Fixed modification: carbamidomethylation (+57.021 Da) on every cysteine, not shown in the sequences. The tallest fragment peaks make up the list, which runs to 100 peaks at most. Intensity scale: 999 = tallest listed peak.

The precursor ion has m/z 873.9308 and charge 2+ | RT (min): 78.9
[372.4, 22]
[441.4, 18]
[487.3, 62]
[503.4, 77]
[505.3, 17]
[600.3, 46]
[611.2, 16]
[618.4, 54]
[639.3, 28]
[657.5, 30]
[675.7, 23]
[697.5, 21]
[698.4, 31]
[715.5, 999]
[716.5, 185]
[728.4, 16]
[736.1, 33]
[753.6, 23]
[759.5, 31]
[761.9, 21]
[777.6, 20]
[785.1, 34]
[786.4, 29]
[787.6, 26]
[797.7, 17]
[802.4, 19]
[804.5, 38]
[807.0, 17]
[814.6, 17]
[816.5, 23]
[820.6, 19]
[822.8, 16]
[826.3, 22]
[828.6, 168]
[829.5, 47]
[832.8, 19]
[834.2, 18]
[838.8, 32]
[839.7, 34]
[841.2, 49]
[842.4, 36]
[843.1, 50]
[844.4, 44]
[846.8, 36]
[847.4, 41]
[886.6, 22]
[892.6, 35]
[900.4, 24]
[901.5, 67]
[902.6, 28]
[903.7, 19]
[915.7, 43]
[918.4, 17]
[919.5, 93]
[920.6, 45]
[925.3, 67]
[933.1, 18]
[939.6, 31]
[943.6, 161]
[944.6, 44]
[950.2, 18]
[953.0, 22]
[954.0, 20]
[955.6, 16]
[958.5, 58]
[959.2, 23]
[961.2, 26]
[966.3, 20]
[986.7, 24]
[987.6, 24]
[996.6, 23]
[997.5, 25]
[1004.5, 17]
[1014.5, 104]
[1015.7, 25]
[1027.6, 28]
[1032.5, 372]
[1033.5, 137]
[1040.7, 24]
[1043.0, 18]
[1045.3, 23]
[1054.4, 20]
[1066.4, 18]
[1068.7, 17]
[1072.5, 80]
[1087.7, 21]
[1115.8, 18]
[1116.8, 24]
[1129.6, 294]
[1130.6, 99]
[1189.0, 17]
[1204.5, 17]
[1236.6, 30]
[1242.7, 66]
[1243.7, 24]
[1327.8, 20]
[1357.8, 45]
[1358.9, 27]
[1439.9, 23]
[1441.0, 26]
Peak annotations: 503.4 y4, 715.5 y6, 828.6 y7, 943.6 y8, 1072.5 y9, 1242.7 y11, 1357.8 y12, 804.5 b7, 919.5 b8, 1032.5 b9, 697.5 y6-H2O, 698.4 y6-NH3, 487.3 b4-H2O, 657.5 b6-H2O, 786.4 b7-H2O, 901.5 b8-H2O, 1014.5 b9-H2O, 1129.6 y10 or b10, 716.5 y6 isotope, 829.5 y7 isotope, 902.6 b8-H2O isotope, 920.6 b8 isotope, 944.6 y8 isotope, 1015.7 b9-H2O isotope, 1033.5 b9 isotope, 1243.7 y11 isotope, 1358.9 y12 isotope
Ranked matches:
1) EFLDLGEDIPDSQLR (99%)
Elemental formula: C76H119N19O28 | Monoisotopic mass: 1745.8472 Da | Precursor error: -0.1 ppm | Bond coverage: 7 of 14 | Source protein: Long-chain-fatty-acid--CoA ligase ACSBG2 (ACSBG2, Q5ZKR7) | Protein's organism: Gallus gallus | Measured neutral mass: 1745.847 Da | Stretches of unproven order: E1-L3, L5-G6, P10-D11, S12-R15

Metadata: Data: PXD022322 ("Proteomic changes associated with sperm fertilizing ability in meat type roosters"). organism=Gallus gallus. Sample conditions: material: spermatozoa. The sample was digested using trypsin. Acquisition instrument: LTQ Orbitrap Velos. Expect fragment mass errors of up to 0.5 m/z.